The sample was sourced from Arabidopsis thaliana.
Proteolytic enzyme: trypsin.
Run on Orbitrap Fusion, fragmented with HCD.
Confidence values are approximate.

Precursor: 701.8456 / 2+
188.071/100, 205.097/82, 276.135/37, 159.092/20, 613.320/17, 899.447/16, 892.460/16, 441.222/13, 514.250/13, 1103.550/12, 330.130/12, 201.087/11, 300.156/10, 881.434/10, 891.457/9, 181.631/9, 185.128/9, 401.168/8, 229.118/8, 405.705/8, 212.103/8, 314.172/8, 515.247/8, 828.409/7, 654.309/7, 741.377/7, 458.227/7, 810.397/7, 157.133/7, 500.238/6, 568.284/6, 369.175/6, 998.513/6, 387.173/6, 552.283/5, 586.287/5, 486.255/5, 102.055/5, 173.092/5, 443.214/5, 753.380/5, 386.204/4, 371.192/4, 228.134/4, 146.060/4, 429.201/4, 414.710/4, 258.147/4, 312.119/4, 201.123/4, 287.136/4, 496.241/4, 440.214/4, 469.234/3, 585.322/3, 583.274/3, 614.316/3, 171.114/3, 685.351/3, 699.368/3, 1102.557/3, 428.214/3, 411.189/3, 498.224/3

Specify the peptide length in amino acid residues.
Length: 13 residues.

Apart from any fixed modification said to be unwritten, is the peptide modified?
None.

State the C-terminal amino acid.
Tryptophan, written W.

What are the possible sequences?
LAEEAVQSAVEAW (secure)

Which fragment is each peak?
  205.097 y1
  276.135 y2
  185.128 b2
  314.172 b3
  443.214 b4
  514.250 b5
  613.320 b6
  741.377 b7
  828.409 b8
  899.447 b9
  998.513 b10
  496.241 b5-H2O
  810.397 b8-H2O
  881.434 b9-H2O
  157.133 a2
  486.255 a5
  585.322 a6
  171.114 internal AV
  173.092 internal AE-CO
  201.087 internal AE
  201.123 internal VE-CO
  228.134 internal VQ
  229.118 internal VE
  258.147 internal SAV
  287.136 internal QSA
  300.156 internal EAV
  312.119 internal AEE-H2O
  330.130 internal AEE
  371.192 internal AVEA
  386.204 internal AVQS
  401.168 internal AEEA
  428.214 internal EAVQ
  429.201 internal EEAV
  102.055 imm. E
  159.092 imm. W

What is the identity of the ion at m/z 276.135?
m/z 276.135, ion y2, the last 2 residues (AW), charge 1+.

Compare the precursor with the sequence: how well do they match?
Theory gives m/z 701.8461; the error is then -0.7 ppm.

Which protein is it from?
Protein translocase subunit SECA1, chloroplastic (SECA1, Q9SYI0), residues 630 to 642 (other genes whose proteins hold it: 5).